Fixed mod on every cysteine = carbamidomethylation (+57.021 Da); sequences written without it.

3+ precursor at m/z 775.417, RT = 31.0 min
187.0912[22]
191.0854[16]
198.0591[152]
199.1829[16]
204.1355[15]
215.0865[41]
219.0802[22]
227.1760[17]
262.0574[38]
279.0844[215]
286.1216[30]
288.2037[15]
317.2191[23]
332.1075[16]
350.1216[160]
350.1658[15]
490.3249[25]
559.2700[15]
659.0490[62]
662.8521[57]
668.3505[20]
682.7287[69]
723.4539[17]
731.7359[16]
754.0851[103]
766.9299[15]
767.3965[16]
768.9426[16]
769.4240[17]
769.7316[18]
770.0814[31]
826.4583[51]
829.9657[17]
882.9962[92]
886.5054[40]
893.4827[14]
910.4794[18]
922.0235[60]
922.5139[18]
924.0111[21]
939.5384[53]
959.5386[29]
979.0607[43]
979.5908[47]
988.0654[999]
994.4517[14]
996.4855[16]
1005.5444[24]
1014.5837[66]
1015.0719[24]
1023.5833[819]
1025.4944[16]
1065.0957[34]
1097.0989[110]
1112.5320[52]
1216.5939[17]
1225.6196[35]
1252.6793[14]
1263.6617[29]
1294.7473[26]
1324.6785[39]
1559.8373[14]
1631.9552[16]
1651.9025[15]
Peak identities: 204.1355 is y(2); 317.2191 is y(3); 723.4539 is y(7); 490.3249 is y(9)(2+); 1294.7473 is y(12); 768.9426 is y(14)(2+); 1651.9025 is y(15); 826.4583 is y(15)(2+); 882.9962 is y(16)(2+); 939.5384 is y(17)(2+); 988.0654 is y(18)(2+); 659.0490 is y(18)(3+); 1023.5833 is y(19)(2+); 682.7287 is y(19)(3+); 1097.0989 is y(20)(2+); 731.7359 is y(20)(3+); 279.0844 is b(2); 350.1216 is b(3); 979.0607 is y(18)-18(2+); 1014.5837 is y(19)-18(2+); 1015.0719 is y(19)-17(2+); 215.0865 is b(2)-64; 286.1216 is b(3)-64; 332.1075 is b(3)-18; 754.0851 is p-64(3+); 191.0854 is int(M[Oxidation]A-28); 219.0802 is int(M[Oxidation]A)
Proposed sequence: MM[Oxidation]APILDEIAEDKKGHLVIGK, high, 95%
Modified residues: oxidation on M2
Chemical formula: C102H174N26O31S2
Monoisotopic mass: 2323.2280 Da
Backbone bonds with an ion: 12 of 20
Source protein: Thioredoxin (trxA2, A0A0D8FT52)
Location: 38-58
Protein's organism: Ferrimicrobium acidiphilum
Observed mass: 2323.229 Da
Order taken from the database: E8-I9, A10-D12, G15-V18, G20-K21
Probable co-eluting peptide: LIVISDEIHQDLR (2+), giving 227.1760 is b(2); 288.2037 is y(2); 668.3505 is y(5); 910.4794 is y(7); 1112.5320 is y(9); 1225.6196 is y(10); 1263.6617 is b(11); 1324.6785 is y(11)

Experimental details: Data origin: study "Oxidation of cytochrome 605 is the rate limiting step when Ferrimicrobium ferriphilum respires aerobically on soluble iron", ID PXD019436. Taxonomy: Ferrimicrobium acidiphilum DSM 19497. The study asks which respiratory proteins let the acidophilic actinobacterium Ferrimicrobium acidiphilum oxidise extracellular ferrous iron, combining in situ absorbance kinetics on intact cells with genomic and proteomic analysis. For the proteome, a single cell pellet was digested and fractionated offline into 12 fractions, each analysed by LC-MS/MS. Sample details: strain: DSM 19497; material: cells. Digestion enzyme: trypsin. Spectra from Orbitrap Fusion, fragmentation method HCD.